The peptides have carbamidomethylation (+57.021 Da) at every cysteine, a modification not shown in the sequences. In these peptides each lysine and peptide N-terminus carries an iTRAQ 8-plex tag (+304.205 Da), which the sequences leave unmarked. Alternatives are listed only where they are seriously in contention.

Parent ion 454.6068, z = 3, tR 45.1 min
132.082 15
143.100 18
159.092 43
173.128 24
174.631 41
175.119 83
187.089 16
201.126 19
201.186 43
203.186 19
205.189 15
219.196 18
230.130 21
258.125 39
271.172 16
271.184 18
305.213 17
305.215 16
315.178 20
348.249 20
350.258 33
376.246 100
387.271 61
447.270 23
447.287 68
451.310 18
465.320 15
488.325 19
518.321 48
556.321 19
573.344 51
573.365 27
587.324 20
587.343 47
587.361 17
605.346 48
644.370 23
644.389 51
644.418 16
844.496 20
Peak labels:
  175.119 y1 +R
  387.271 y3 +VL
  573.344 y4 +W
  644.389 y5 +A
  844.496 y7 +SL
  376.246 b1 +A
  447.287 b2 +A
  518.321 b3 +A
  605.346 b4 +S
  271.172 y2-NH3
  556.321 y4-NH3
  587.343 b4-H2O
  348.249 a1
  230.130 internal-AW-CO
  258.125 internal-AW
  159.092 W immonium
  305.213 tag ion
Matches:
* AAASLAWVLR	strong
Modifications: only the fixed ones
Molecular formula: C56[13C]7H104N17[15N]O15
Matched intensity: 60%
Bond coverage: 8 of 9
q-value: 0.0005
Order not shown by the fragments: V8-L9

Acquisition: Sample: Felis catus. Recorded for this sample: time: 7 days post-infection. Proteins were cut into peptides with trypsin. The experiment used TripleTOF 5600 as its mass spectrometer.